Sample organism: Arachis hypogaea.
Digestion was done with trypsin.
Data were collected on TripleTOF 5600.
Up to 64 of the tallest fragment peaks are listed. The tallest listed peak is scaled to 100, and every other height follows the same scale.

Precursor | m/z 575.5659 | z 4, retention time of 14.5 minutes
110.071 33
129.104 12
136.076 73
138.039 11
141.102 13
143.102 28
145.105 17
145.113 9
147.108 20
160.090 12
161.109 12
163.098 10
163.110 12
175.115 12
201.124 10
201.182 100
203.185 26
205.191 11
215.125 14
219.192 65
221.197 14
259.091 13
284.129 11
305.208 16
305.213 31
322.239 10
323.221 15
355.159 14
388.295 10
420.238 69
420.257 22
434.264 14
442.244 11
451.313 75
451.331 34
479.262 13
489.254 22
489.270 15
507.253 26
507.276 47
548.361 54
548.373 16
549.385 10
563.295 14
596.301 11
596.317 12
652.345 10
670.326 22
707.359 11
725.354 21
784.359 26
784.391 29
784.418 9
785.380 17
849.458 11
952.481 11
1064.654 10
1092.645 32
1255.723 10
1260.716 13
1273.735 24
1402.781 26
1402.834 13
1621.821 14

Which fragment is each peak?
y1 +K(itraq8)	451.313
y9	1273.735
y10 +E	1402.781
b1 +(itraq8)-D	420.238
b2 +S	507.276
b3 +Y	670.326
b4 +N	784.391
b12	1621.821
y9-H2O	1255.723
b2-H2O	489.254
Imm-Y	136.076
cleaved tag	305.213

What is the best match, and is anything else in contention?
(itraq8)-DSYNIEGVRPADNIK(itraq8) - firm

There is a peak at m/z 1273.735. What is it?
The annotation at m/z 1273.735 is y9, which stands for the last 9 residues (GVRPADNIK), charge 1+.

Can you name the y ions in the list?
y1, y9 and y10.

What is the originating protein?
Enhancer of mRNA-decapping protein 4 WD40 repeat region domain-containing protein (Ahy_B04g069650, A0A444ZD55), residues 964 to 978.